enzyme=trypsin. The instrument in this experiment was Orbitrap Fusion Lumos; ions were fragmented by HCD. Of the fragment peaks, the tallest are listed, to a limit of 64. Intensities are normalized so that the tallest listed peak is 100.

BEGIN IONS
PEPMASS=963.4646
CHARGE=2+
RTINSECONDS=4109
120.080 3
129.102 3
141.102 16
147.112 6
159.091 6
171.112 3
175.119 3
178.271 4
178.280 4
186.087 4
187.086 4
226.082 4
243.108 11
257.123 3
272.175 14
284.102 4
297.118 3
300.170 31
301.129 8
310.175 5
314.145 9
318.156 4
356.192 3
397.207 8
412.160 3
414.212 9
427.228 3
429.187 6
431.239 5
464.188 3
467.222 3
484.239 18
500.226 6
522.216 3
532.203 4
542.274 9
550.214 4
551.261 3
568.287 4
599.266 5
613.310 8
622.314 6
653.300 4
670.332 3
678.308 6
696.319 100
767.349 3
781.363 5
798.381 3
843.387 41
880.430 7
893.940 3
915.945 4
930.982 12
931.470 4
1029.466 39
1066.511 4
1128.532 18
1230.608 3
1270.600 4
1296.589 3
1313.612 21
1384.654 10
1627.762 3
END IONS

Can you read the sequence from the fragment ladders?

Taking the precursor at m/z 963.4646 with its charge of 2+, we get a neutral mass of 1924.915 Da.

Here is the y series, read from the C-terminus and starting from water plus a proton (19.018):
y1 147.112: +128.094 = K
y2 310.175: +163.063 = Y
y3 397.207: +87.032 = S
y4 484.239: +87.032 = S
y5 599.266: +115.027 = D
y6 696.319: +97.053 = P
y7 843.387: +147.068 = F
y8 1029.466: +186.079 = W
y9 1128.532: +99.066 = V
y11 1313.612: +185.080 = tentatively A + N, or G + Q, order unknown
y12 1384.654: +71.042 = A
Step from the last y ion to MH+: 541.27 = a stretch of undetermined residues

The b ladder begins at 1.007 (a proton) and is read from the N-terminus:
b2 300.170: +299.163 = tentatively L/I + W, order unknown
b3 414.212: +114.042 = N
b4 542.274: +128.062 = Q
b5 613.310: +71.036 = A
b6 670.332: +57.022 = G
b7 798.381: +128.049 = Q
b? 1230.608: +432.227 = a stretch of undetermined residues

These steps get as far as <gap 299.163>NQAGQVWFPDSSYK, leaving the gaps open.

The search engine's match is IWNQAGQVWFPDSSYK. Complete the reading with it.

IW accounts for the 299.163 gap (calc. 299.163).
Its calculated mass is 1924.911 Da, and the precursor gives 1924.915.

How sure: confident, 99%
Fragment ions:
  120.080 F immonium
  129.102 y1-H2O
  147.112 y1
  159.091 W immonium
  186.087 int(GQ)
  243.108 int(NQ)
  257.123 int(QAG)
  272.175 a2
  300.170 b2
  301.129 int(WN)
  310.175 y2
  314.145 int(NQA)
  356.192 int(AGQV)
  397.207 y3
  414.212 b3
  429.187 int(WNQ)
  484.239 y4
  500.226 int(WNQA)
  542.274 b4
  550.214 int(PDSSY)
  599.266 y5
  613.310 b5
  653.300 b6-NH3
  670.332 b6
  678.308 y6-H2O
  696.319 y6
  781.363 b7-NH3
  798.381 b7
  843.387 y7
  880.430 b8-NH3
  1029.466 y8
  1066.511 b9-NH3
  1128.532 y9
  1230.608 b10
  1296.589 y11-NH3
  1313.612 y11
  1384.654 y12